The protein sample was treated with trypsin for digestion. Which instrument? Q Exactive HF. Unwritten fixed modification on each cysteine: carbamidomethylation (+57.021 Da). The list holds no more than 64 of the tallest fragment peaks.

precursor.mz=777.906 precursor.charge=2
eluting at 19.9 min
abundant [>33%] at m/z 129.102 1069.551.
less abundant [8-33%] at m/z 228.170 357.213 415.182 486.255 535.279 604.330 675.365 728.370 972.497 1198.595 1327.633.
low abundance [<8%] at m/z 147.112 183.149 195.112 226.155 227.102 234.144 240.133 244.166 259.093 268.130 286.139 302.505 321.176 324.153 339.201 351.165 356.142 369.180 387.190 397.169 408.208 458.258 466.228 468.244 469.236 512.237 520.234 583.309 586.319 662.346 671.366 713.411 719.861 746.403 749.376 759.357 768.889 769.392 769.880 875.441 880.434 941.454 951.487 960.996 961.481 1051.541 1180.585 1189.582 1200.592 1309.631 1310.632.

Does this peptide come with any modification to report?
None to report.

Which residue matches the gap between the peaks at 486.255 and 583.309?
The spacing comes out at 97.054. That corresponds to proline (P), residue mass 97.053.

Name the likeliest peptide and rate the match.
VKEEPPEAAPVSSSK
Conf.: almost certain
Also possible: -

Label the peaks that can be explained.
{"y11": 1069.551, "y1-H2O": 129.102, "y11^2": 535.279, "b4": 486.255, "y6": 604.330, "b2": 228.170, "y10": 972.497, "y13": 1327.633, "b3": 357.213, "y14^2": 728.370, "y12": 1198.595, "y7": 675.365, "y4": 408.208, "y8": 746.403, "b4-H2O": 468.244, "b3-H2O": 339.201, "y12-H2O": 1180.585, "a4": 458.258, "precursor-NH3^2": 769.392, "y11-H2O": 1051.541, "b5": 583.309, "y13-H2O+i": 1310.632, "y13-H2O": 1309.631, "b6-H2O": 662.346, "y3": 321.176, "y1": 147.112, "internal AAP": 240.133, "internal EE": 259.093, "y2": 234.144, "internal PP": 195.112, "b8": 880.434, "y9": 875.441, "internal PPEAA": 466.228, "y6-H2O": 586.319, "internal EPP": 324.153, "internal EEP": 356.142, "internal EP": 227.102, "y14-NH3^2": 719.861}

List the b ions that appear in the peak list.
b2, b3, b4, b5 and b8.

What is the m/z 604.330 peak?
m/z 604.330 is labelled y6, which refers to the last 6 residues (PVSSSK), charge 1+.

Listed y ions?
y1, y2, y3, y4, y6, y7, y8, y9, y10, y11, y12, y13 and y14.

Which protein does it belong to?
Cleavage and polyadenylation specificity factor subunit 6 (A0A7M7GAM9), residues 679 to 693; the same sequence is also encoded elsewhere (other genes: 5).